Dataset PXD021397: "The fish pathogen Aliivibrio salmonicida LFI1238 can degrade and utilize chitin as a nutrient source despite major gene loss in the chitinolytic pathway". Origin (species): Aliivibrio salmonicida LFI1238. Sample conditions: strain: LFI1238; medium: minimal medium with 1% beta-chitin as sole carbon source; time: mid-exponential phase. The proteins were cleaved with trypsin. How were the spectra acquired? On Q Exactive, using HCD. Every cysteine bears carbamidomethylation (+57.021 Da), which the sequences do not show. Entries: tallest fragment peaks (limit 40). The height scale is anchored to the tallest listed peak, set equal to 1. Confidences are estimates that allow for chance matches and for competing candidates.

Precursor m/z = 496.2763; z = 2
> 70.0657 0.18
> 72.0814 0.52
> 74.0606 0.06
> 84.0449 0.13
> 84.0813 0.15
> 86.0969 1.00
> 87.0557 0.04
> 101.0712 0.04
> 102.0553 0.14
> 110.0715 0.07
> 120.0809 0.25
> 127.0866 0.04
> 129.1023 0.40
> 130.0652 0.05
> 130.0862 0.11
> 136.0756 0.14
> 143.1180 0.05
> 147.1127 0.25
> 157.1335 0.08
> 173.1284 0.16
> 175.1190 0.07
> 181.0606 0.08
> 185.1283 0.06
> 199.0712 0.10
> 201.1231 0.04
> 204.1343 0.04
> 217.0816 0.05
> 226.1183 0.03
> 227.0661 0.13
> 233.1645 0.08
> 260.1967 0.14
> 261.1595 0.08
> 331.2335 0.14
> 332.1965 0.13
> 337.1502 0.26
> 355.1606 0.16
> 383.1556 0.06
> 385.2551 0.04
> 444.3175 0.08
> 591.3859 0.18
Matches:
1. EDGVFLALK: 0.99
Mods: none
Molecular formula: C46H74N10O14
Intensity explained: 72%
Bond coverage: 5 of 8
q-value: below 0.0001
Neutral mass: 990.538 Da
Assigned peaks:
  147.11 y_1
  260.20 y_2
  331.23 y_3
  444.32 y_4
  591.39 y_5
  129.10 y_1-H2O
  130.09 y_1-NH3
  227.07 b_2-H2O
  383.16 b_4-H2O
  102.06 a_1
  217.08 a_2
  157.13 int(LA-CO)
  185.13 int(LA)
  233.16 int(FL-CO)
  261.16 int(FL)
  332.20 int(FLA)
  72.08 imm(V)
  84.04 imm(E-H2O)
  84.08 imm(K-NH3)
  86.10 imm(L/I)
  120.08 imm(F)